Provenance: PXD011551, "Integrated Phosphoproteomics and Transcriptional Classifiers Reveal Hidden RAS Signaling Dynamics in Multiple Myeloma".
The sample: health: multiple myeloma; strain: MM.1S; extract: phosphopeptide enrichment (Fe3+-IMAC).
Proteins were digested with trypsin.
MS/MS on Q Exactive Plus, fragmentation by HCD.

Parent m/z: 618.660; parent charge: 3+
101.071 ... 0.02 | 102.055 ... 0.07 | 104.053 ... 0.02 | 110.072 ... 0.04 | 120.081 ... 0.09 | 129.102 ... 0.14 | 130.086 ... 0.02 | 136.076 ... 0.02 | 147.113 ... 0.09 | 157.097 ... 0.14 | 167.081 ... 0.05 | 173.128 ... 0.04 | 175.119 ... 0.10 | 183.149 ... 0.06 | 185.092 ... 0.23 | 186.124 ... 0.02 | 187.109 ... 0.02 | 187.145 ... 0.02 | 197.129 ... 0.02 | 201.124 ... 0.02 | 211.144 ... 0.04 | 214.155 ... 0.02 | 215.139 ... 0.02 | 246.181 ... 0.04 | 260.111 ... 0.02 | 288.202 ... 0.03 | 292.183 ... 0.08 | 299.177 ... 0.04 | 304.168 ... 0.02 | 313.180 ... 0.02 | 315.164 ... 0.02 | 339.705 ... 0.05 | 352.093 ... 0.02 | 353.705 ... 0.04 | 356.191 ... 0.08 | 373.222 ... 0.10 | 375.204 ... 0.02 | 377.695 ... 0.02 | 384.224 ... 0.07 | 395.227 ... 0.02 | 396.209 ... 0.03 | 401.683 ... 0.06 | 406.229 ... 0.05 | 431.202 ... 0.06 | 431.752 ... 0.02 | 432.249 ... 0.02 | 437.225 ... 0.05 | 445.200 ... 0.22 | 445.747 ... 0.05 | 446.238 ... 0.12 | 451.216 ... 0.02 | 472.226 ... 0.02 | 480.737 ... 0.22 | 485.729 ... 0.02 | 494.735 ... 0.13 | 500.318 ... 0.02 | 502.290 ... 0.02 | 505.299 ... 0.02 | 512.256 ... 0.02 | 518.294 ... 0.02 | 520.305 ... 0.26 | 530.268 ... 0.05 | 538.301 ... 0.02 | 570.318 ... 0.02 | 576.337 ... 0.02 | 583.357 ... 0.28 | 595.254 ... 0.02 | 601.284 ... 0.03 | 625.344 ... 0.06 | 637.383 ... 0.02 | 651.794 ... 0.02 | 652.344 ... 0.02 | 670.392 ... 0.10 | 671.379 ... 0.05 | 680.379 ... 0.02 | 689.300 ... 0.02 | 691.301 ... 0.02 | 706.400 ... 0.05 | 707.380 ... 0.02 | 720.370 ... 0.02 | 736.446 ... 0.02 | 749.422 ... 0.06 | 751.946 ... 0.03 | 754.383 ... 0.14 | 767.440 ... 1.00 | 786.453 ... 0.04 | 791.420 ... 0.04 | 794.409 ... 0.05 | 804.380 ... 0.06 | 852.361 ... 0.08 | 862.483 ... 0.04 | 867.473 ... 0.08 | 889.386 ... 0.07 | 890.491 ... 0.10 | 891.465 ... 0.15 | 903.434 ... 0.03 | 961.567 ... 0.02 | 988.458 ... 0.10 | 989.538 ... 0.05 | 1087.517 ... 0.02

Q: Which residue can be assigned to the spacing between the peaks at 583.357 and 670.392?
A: The difference is 87.035, which corresponds to serine (S), residue mass 87.032.

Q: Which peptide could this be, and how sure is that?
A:
1) SPS[Phospho]PLRGNVVPSPLPTR [confident]

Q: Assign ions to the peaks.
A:
175.119	y1
373.222	y3
583.357	y5
292.183	y5 2+
670.392	y6
767.440	y7
384.224	y7 2+
751.946	y14 2+
185.092	b2
352.093	b3
889.386	b8
445.200	b8 2+
988.458	b9
494.735	b9 2+
1087.517	b10
356.191	y3-NH3
749.422	y7-H2O
786.453	y15-H3PO4 2+
167.081	b2-H2O
791.420	b8-H3PO4
396.209	b8-H3PO4 2+
890.491	b9-H3PO4
445.747	b9-H3PO4 2+
485.729	b9-H2O 2+
989.538	b10-H3PO4
157.097	a2
183.149	int(PL-CO)
197.129	int(VP)
211.144	int(PL)
395.227	int(PSPL)
637.383	int(PLRGNV)

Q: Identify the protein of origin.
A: Calcium-regulated heat-stable protein 1 (CARHSP1, Q9Y2V2), residues 30 to 46.

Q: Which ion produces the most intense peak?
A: The identity of the m/z 767.440 peak is y7: the last 7 residues (PSPLPTR), charge 1+.

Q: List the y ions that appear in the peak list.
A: y1, y3, y5, y6, y7 and y14.